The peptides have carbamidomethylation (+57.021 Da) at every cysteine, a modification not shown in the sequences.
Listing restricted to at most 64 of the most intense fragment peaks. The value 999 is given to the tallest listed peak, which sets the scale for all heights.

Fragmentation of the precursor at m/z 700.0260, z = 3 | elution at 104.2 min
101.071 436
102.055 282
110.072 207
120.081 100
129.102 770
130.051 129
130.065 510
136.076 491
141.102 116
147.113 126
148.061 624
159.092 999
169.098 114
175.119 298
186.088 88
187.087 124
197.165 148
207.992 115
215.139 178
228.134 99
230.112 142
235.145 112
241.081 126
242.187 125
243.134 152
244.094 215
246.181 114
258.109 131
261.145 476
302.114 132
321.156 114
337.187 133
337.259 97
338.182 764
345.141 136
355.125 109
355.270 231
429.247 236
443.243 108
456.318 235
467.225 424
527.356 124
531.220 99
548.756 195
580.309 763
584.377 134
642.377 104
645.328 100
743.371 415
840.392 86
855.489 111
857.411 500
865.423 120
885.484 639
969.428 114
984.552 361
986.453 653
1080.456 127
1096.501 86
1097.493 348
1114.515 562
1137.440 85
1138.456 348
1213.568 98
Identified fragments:
175.12  y1
338.18  y2
467.23  y3
580.31  y4
743.37  y5
857.41  y6
986.45  y7
1114.52  y8
242.19  b2
355.27  b3
456.32  b4
584.38  b5
885.48  b7
443.24  b7++
984.55  b8
321.16  y2-NH3
840.39  y6-NH3
969.43  y7-NH3
1096.50  y8-H2O
1097.49  y8-NH3
548.76  y8-H2O++
337.26  b3-H2O
215.14  int. LT
228.13  int. VQ
230.11  int. TQ
243.13  int. LE
244.09  int. QD
258.11  int. QE
302.11  int. DW
345.14  int. TQD
531.22  int. TQDW
101.07  imm. Q
102.06  imm. E
136.08  imm. Y
159.09  imm. W
Likeliest peptide: KLLTQDWVQENYLEYR
Reliability: 99%
Mods: none
Chemical formula: C96H144N24O29
Error: +1.5 ppm
Cleavages seen: 13 of 15
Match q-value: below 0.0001
Observed mass: 2097.056 Da
Order not fixed by the main ion series: K1-L2, D6-W7

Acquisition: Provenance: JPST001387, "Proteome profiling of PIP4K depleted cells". Source organism: Homo sapiens. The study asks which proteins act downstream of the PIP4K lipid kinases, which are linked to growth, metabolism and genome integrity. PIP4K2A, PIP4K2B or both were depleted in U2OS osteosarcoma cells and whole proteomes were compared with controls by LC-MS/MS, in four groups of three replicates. Sample conditions: strain: U2OS; material: cells. Proteins were subjected to digestion with trypsin. Recorded on Q Exactive.